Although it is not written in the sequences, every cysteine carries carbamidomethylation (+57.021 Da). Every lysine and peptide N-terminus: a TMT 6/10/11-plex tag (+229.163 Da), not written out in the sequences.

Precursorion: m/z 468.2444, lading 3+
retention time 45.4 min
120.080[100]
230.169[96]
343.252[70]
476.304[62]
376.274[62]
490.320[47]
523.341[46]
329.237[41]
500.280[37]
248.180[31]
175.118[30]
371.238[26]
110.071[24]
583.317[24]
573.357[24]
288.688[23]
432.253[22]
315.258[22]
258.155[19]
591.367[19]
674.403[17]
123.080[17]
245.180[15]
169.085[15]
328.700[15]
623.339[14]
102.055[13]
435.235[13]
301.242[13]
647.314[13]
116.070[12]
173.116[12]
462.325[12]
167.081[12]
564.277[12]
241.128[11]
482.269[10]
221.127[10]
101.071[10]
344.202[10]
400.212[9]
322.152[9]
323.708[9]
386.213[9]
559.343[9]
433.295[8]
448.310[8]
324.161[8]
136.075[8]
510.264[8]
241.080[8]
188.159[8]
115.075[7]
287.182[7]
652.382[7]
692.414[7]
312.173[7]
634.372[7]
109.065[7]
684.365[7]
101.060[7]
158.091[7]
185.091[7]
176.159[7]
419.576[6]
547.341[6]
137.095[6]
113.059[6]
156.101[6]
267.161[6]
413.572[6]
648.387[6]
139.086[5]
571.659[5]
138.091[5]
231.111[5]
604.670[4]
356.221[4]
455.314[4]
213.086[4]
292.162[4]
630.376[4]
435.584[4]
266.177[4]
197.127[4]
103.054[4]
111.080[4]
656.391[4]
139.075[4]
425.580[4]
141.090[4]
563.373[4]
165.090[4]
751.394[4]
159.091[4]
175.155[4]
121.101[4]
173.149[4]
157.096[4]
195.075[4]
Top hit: LFTTM[+15.9949]ELM[+15.9949]R [high]
PTMs: oxidation on M5 and oxidation on M8 | Molecular formula: C58[13C]4H104N13[15N]O18S2 | Monoisotopic mass: 1401.7199 Da | Bond coverage: 8 of 8 | Source protein: 26S proteasome non-ATPase regulatory subunit 12 (Psmd12, Q9D8W5) | Protein's organism: Mus musculus
Peak identities:
* 120.080 = immonium F
* 230.169 = intact tag
* 343.252 = b1
* 490.320 = b2
* 500.280 = y4-64
* 175.118 = y1
* 371.238 = y3-64
* 573.357 = b3-18
* 315.258 = a1
* 258.155 = y2-64
* 591.367 = b3
* 674.403 = b4-18
* 102.055 = immonium E
* 435.235 = y3
* 647.314 = y5-64
* 462.325 = a2
* 564.277 = y4
* 322.152 = y2
* 692.414 = b4
* 158.091 = y1-17
* 563.373 = a3

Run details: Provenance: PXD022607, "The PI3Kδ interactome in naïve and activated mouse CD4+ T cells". The origin of the sample is Mus musculus. The sample: material: CD4+ T cell blasts; extract: streptavidin affinity purification; mixed: p110δ-AviTag vs control pull-down, unstimulated vs TCR-stimulated. The sample was digested using trypsin. Recorded with HCD fragmentation (instrument: Q Exactive Plus).